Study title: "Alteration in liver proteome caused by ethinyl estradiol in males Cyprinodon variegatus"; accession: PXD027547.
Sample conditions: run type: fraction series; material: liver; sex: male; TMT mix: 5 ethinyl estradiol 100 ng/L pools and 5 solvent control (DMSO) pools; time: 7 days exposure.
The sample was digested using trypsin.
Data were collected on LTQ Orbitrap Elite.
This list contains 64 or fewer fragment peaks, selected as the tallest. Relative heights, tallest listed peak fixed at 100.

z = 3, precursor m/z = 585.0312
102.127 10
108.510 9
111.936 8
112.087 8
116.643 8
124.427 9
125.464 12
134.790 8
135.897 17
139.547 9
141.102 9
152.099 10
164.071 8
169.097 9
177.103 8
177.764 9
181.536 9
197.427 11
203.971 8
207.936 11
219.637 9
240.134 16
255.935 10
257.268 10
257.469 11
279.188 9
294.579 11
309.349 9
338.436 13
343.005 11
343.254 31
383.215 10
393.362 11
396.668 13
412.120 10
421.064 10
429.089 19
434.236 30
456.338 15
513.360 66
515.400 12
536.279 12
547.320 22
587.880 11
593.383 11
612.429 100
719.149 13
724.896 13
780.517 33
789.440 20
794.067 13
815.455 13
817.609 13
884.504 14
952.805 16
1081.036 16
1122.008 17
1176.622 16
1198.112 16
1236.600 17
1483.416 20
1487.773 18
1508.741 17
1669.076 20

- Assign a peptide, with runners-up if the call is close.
  (tmt)-LIGVPAALELITTGR 0.99

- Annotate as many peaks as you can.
  612.43 (b4+), 513.36 (b3+), 780.52 (b6+), 343.25 (b1+), 434.24 (y4+), 547.32 (y5+), 789.44 (y7+), 240.13 (internal-PAA), 456.34 (b2+), 112.09 (imm. R-NH3)

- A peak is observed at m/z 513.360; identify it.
  m/z 513.360 is labelled b3+, which refers to the first 3 residues (LIG), charge 1+.

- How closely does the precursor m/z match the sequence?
  Using the theoretical m/z of 585.0310, one obtains an error of +0.3 ppm.